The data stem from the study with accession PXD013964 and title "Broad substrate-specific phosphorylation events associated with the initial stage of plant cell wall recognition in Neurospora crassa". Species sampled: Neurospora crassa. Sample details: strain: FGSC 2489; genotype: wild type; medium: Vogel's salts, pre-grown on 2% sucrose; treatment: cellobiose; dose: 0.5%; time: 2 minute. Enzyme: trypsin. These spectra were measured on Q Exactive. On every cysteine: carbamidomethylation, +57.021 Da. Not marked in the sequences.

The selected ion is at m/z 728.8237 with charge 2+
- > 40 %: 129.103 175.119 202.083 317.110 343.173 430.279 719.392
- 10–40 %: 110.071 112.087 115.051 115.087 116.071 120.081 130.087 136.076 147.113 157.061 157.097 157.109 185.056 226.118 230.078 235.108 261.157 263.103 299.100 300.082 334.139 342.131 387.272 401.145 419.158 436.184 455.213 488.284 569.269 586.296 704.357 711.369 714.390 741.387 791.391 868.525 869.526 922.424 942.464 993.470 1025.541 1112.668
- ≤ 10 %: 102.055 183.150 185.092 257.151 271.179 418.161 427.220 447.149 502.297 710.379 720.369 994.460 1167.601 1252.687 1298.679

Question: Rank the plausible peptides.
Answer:
1) SNDFAMSSENLNK [confident]

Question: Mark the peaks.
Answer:
- y1, 147.113
- y2, 261.157
- y4, 488.284
- y6, 704.357
- y7, 791.391
- y8, 922.424
- y9, 993.470
- b2, 202.083
- b3, 317.110
- y1-H2O, 129.103
- y1-NH3, 130.087
- b2-NH3, 185.056
- b3-H2O, 299.100
- b3-NH3, 300.082
- b4-NH3, 447.149
- int DFA, 334.139
- int SSEN, 418.161
- Imm-E, 102.055
- Imm-F, 120.081

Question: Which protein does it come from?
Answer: Altered inheritance of mitochondria protein 21 (NCU04757, Q7S696), residues 275 to 287.